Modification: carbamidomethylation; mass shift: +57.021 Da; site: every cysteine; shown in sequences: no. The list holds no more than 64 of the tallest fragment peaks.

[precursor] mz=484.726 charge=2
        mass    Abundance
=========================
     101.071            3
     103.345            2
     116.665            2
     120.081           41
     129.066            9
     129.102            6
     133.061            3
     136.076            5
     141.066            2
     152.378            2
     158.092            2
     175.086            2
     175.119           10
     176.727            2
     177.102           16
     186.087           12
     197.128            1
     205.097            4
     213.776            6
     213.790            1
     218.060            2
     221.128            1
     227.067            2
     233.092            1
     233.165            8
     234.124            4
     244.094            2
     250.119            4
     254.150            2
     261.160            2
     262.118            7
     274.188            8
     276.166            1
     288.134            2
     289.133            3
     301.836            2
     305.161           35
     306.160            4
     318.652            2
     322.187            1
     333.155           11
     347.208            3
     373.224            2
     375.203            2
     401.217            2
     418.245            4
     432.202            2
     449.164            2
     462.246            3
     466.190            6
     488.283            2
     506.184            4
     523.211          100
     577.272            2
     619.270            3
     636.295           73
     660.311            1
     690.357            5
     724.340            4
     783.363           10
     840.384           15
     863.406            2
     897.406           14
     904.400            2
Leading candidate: AGGFIGCMR
Confidence: very high, 99%
Modified residues: only the fixed ones | Backbone bonds with an ion: 8 of 8 | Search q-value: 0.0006 | Species: Stylophora pistillata | Measured neutral mass: 967.437 Da | Peptide ends: one end was not made by the enzyme | Order taken from the database: none
Fragment matches: 101.071 [a2+]; 120.081 [F immonium]; 129.066 [b2+]; 158.092 [a3+]; 175.119 [y1+]; 177.102 [internal-GF-CO]; 186.087 [b3+]; 205.097 [internal-GF]; 218.060 [internal-GC]; 233.165 [internal-FI-CO]; 261.160 [internal-FI]; 262.118 [internal-GGF]; 289.133 [y2-NH3+]; 305.161 [a4+]; 306.160 [y2+]; 318.652 [y5++]; 333.155 [b4+]; 375.203 [internal-GGFI]; 449.164 [y3-NH3+]; 466.190 [y3+]; 506.184 [y4-NH3+]; 523.211 [y4+]; 619.270 [y5-NH3+]; 636.295 [y5+]; 783.363 [y6+]; 840.384 [y7+]; 897.406 [y8+]

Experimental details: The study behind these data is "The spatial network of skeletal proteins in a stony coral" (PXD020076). Sample organism: Stylophora pistillata. Recorded for this sample: material: skeleton (cleaned skeletal powder); treatment: BS3 cross-linking; extract: EDTA-soluble skeletal organic matrix. The enzyme used for digestion was trypsin. Instrument = Q Exactive HF.